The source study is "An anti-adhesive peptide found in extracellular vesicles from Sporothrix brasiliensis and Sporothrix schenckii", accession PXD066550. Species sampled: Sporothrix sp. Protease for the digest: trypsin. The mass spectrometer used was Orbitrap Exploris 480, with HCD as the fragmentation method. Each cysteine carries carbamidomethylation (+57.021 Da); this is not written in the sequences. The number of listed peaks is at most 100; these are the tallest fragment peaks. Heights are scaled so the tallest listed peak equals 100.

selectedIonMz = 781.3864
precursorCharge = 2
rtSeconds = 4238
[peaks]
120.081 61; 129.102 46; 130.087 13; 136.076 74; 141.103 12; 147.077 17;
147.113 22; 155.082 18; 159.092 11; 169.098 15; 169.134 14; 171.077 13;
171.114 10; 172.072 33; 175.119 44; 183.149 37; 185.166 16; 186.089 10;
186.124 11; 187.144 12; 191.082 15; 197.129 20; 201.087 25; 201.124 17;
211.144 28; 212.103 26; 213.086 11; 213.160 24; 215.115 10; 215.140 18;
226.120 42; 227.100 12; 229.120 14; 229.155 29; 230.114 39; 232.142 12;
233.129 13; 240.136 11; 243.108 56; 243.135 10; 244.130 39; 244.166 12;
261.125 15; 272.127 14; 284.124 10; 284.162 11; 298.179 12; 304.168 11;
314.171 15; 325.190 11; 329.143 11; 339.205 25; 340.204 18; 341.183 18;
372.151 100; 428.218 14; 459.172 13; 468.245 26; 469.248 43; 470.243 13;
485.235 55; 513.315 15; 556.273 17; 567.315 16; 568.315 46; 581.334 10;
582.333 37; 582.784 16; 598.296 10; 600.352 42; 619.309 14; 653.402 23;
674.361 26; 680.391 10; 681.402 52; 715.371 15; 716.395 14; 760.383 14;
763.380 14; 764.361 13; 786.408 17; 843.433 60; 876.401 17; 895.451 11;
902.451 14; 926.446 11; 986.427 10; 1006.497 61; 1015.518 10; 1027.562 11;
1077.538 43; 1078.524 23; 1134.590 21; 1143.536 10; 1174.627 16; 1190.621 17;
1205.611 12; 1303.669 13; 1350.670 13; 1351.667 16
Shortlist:
- [+43.0058]-GAAELAYGADSPALGR: 0.90
PTMs: carbamylation on the N-terminus
Elemental formula: C66H104N20O24
Monoisotopic mass: 1560.7532 Da
Backbone bonds with an ion: 12 of 15
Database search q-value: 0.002
Protein: Aspartate aminotransferase (AAT1, A0ABP0CMN4)
Observed mass: 1560.758 Da
Order not fixed by the main ion series: G1-A2, P12-L14
Fragment assignments: y1+ (175.119) | y2+ (232.142) | y5+ (513.315) | y6+ (600.352) | y7+ (715.371) | y8+ (786.408) | y9+ (843.433) | y10+ (1006.497) | y11+ (1077.538) | y12+ (1190.621) | b2+ (172.072) | b3+ (243.108) | b4+ (372.151) | b5+ (485.235) | b6+ (556.273) | y6-H2O+ (582.333) | a3+ (215.115) | AAE internal (272.127) | AEL internal (314.171) | PALG internal (339.205) | immonium Y (136.076)